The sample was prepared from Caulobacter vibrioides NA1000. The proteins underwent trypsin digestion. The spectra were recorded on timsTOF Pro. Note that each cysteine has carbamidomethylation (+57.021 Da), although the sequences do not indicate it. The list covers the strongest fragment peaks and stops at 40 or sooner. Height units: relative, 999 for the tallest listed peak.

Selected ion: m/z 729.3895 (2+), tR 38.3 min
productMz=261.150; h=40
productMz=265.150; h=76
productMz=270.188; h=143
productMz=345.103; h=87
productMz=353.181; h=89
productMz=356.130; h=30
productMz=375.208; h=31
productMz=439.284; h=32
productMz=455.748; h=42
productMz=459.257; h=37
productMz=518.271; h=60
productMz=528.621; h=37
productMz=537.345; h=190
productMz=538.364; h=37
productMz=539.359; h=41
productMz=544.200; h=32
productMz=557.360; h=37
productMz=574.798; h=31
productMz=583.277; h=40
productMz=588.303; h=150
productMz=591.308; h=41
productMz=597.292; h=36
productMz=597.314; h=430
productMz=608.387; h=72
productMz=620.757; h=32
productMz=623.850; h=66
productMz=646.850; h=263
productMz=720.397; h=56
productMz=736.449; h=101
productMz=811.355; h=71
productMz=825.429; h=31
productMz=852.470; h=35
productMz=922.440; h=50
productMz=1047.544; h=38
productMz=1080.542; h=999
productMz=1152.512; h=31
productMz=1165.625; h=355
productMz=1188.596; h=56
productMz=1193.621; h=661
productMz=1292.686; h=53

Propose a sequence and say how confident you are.
IRPAVAQDGGDIVF
Match probability: 99%
Alternatives: n/a

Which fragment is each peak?
265.150 y2, 1188.596 y12, 270.188 b2, 537.345 b5, 608.387 b6, 736.449 b7, 1080.542 b11, 1193.621 b12, 597.314 b12^2+, 1292.686 b13, 646.850 b13^2+, 588.303 b12-H2O^2+, 1165.625 a12, 720.397 prec-H2O^2+, 345.103 internal DGGD

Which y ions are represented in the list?
y2 and y12.

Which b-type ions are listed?
b2, b5, b6, b7, b11, b12 and b13.

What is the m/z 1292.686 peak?
m/z 1292.686 represents b13, namely the first 13 residues (IRPAVAQDGGDIV), charge 1+.